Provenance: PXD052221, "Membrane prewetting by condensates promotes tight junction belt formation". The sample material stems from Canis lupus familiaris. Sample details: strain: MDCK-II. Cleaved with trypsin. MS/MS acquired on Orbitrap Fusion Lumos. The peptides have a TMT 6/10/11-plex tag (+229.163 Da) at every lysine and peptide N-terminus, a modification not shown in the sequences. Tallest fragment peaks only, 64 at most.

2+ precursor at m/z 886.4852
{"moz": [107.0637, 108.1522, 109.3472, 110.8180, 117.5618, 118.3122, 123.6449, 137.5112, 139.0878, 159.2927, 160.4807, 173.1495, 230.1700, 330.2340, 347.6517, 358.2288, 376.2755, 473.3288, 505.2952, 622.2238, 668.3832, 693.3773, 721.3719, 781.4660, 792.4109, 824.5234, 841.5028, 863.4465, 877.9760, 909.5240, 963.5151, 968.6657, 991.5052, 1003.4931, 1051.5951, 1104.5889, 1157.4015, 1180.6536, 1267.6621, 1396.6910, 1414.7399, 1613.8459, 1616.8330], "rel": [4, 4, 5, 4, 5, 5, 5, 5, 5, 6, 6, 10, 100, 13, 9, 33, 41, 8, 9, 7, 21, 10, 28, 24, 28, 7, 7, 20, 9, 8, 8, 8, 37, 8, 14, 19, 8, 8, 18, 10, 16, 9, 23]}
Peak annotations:
m/z 230.1700: intact tag
m/z 330.2340: a1+
m/z 358.2288: b1+
m/z 376.2755: y1+
m/z 505.2952: b2+
m/z 668.3832: y3+
m/z 693.3773: a4+
m/z 721.3719: b4+
m/z 781.4660: y4+
m/z 792.4109: b5+
m/z 863.4465: b6+
m/z 877.9760: p-NH3++
m/z 909.5240: y5+
m/z 963.5151: a7+
m/z 991.5052: b7+
m/z 1051.5951: y7+
m/z 1104.5889: b8+
m/z 1267.6621: b9+
m/z 1396.6910: b10+
m/z 1414.7399: y10+
Best candidate: QFSEAAQLYEK (99%)
Chemical formula: C75[13C]8H128N16[15N]2O24 | Calculated mass: 1770.9558 Da | Error: +0.0 ppm | Cleavages seen: 9 of 10 | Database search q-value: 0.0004 | From protein: WD repeat-containing protein 19 (WDR19, A0A8C0T6L8) | Protein's organism: Canis lupus